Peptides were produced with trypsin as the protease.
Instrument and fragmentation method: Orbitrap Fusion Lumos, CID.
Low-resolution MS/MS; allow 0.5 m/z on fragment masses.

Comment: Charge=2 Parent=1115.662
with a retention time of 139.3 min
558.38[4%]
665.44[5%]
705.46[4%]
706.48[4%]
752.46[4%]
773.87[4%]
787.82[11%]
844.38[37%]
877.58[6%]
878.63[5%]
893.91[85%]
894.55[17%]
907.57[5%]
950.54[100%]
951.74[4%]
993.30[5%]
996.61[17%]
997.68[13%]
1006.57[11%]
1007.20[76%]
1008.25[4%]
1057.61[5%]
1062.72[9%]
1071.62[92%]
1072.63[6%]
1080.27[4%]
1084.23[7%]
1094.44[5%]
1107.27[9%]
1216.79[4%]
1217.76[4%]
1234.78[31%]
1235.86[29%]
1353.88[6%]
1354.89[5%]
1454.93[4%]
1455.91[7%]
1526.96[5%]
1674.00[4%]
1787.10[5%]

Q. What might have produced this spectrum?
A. [TMT6plex]-QSLFATK[TMT6plex]PGGGALVLLEA
Conf.: 99%

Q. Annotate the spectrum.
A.
- 558.38: b3
- 705.46: b4
- 787.82: b12^2+
- 844.38: b13^2+
- 877.58: b6
- 893.91: y16^2+ or b14^2+
- 950.54: b15^2+
- 996.61: y11
- 997.68: y11 13C
- 1006.57: b16^2+
- 1071.62: b17^2+
- 1216.79: b7-H2O
- 1217.76: b7-NH3
- 1234.78: b7
- 1235.86: b7 13C
- 1353.88: y12
- 1354.89: y12 13C
- 1454.93: y13

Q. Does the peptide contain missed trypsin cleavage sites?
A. Missed cleavages: none.

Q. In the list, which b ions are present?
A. b3, b4, b6, b7, b12, b13, b15, b16 and b17.

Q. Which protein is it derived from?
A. N-acetylgalactosamine kinase (GALK2, Q01415), residues 441 to 458.

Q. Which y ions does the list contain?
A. y11, y12 and y13.